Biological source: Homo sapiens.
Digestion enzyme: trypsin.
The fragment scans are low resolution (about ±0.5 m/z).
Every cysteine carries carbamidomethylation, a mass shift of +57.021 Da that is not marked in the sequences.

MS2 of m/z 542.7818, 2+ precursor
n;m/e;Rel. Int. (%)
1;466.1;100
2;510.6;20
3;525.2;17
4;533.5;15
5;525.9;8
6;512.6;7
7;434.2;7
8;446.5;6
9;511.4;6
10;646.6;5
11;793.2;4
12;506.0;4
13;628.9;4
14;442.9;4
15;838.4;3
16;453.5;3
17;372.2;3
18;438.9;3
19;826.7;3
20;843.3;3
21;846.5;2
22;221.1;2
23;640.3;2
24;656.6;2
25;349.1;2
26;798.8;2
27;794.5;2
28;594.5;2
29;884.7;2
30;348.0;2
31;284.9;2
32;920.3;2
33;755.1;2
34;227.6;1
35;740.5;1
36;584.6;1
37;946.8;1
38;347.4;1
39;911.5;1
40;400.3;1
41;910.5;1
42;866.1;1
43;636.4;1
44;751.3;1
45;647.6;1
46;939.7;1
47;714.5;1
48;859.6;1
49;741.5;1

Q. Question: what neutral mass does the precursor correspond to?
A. 1083.549 Da. Working: subtract the proton mass 1.00728 from the m/z, then multiply by 2.

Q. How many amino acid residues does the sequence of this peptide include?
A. Residue count: 10.

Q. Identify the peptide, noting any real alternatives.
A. GPHM[Oxidation]LSTAVR [0.99]

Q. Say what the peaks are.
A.
y4 446.5
y5 533.5
y6 646.6
y8²⁺ 466.1
y6 13C 647.6

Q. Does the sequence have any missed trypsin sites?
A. There are none.